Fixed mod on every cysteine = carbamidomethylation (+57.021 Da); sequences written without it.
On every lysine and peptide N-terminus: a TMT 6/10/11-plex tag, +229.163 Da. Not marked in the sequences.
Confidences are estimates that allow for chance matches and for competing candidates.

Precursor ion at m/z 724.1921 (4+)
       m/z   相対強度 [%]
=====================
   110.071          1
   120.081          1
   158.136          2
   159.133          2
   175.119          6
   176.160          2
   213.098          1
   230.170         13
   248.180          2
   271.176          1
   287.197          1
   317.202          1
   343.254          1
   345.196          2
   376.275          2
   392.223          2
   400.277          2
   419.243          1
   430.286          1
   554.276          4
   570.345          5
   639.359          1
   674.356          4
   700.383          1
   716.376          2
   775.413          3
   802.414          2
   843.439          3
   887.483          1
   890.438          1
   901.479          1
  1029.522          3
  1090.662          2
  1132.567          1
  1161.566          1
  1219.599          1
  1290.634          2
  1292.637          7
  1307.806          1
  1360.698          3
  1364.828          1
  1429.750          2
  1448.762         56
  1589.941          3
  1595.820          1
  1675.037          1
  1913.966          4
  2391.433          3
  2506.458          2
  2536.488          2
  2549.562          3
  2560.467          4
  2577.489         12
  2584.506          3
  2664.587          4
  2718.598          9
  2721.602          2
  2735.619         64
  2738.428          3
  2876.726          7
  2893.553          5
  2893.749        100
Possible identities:
* DLQNFLKKENKNEK [0.90]
Precursor mass error: -0.6 ppm; Backbone bonds with an ion: 5 of 13; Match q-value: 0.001; Protein match: Protein S100-A9 (S100A9, P06702); Taxon: Homo sapiens
Ions assigned: 376.275 y1 | 1090.662 y5 | 2549.562 y13 | 345.196 b1 | 700.383 b4 | 1675.037 b8 | 317.202 a1 | 430.286 a2 | 2893.749 parent | 120.081 imm F | 230.170 intact tag

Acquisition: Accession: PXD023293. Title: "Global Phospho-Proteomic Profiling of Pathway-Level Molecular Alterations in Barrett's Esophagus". Sample organism: Homo sapiens. Conditions of this sample: material: esophageal biopsy; multiplexed: Barrett's esophagus, paired adjacent normal and non-Barrett's control biopsies. For digestion, trypsin was used. What were the spectra measured on? Q Exactive HF-X. The peak lists were processed by MaxQuant, which moves fragments of known charge to their 1+ m/z.